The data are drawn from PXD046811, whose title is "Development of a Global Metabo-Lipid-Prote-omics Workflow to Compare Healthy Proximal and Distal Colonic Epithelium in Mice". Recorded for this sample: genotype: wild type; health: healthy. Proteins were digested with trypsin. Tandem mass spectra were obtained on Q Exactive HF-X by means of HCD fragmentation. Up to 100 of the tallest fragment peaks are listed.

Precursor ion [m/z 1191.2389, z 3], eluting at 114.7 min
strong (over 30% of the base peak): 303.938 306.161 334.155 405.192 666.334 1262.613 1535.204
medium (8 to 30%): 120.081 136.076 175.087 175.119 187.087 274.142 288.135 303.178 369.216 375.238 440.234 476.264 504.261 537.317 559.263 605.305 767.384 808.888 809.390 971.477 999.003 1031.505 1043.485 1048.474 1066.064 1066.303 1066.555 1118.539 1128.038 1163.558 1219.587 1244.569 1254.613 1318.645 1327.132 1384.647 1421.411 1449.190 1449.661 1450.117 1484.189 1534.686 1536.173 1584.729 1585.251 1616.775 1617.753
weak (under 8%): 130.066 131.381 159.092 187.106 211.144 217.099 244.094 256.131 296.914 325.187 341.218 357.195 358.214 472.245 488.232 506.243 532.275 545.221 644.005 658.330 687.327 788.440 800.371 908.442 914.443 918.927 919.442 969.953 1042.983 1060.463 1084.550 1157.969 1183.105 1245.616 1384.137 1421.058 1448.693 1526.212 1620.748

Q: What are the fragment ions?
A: 175.119 = y1; 303.178 = y2; 440.234 = y3; 666.334 = y5; 767.384 = y6; 914.443 = y7; 971.477 = y8; 1084.550 = y9; 1244.569 = y10; 1616.775 = y13; 808.888 = y13++; 918.927 = y15++; 1042.983 = y17++; 1128.038 = y19++; 1163.558 = y20++; 1262.613 = y22++; 1327.132 = y23++; 1384.137 = y24++; 1448.693 = y25++; 1484.189 = y26++; 1534.686 = y27++; 334.155 = b2; 405.192 = b3; 504.261 = b4; 605.305 = b5; 919.442 = b8; 1048.474 = b9; 1066.555 = y9-H2O; 800.371 = y13-NH3++; 1526.212 = y27-NH3++; 658.330 = b6-H2O; 1617.753 = b15-NH3; 306.161 = a2; 476.264 = a4; 244.094 = int. EN; 357.195 = int. WAV; 120.081 = imm F; 136.076 = imm Y; 159.092 = imm W; 809.390 = y13++ isotope; 1043.485 = y17++ isotope; 1384.647 = y24++ isotope

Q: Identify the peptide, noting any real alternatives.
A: FWAVTAENEPTAGLFTGYPFQC[+57.0215]LGFTPEHQR
Assignment confidence: probable